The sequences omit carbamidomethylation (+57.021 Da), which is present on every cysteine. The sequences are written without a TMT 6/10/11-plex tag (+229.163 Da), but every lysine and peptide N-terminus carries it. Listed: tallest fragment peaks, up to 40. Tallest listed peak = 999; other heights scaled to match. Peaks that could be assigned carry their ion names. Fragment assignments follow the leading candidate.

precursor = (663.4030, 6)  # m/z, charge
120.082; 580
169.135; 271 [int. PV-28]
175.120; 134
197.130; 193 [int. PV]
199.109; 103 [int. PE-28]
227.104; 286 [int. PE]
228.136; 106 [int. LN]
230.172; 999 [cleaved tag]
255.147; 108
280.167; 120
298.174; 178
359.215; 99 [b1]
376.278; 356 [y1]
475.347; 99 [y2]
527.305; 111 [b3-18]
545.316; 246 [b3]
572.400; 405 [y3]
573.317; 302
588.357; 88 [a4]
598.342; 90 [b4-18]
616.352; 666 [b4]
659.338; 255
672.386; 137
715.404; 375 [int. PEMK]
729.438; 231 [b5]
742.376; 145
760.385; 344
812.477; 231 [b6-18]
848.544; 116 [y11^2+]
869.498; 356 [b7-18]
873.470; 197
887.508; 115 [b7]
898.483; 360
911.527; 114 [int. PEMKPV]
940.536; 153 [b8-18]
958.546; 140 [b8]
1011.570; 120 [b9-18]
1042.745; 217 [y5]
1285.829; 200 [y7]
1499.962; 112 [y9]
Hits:
  EVSALTGAALNLPEMKPVPVTIQDKLPVK (0.90)
Chemical formula: C170[13C]16H316N38[15N]4O49S
Share of listed intensity explained: 70%
Backbone bonds with an ion: 13 of 28
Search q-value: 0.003
Order not fixed by the main ion series: V2-S3, T6-G7, A9-V18, P19-V20, T21-I22, Q23-D24, K25-L26

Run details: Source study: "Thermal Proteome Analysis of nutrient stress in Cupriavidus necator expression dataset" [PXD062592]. Material from Cupriavidus necator H16 was analysed. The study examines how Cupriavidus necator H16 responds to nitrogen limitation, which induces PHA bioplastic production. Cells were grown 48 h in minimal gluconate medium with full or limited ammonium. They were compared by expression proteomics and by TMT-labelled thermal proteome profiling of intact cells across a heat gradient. Recorded for this sample: strain: H16; material: cells. Cleavage enzyme: trypsin. Instrument used: Q Exactive. Fragments with a clear isotope pattern were recalculated as singly charged ions.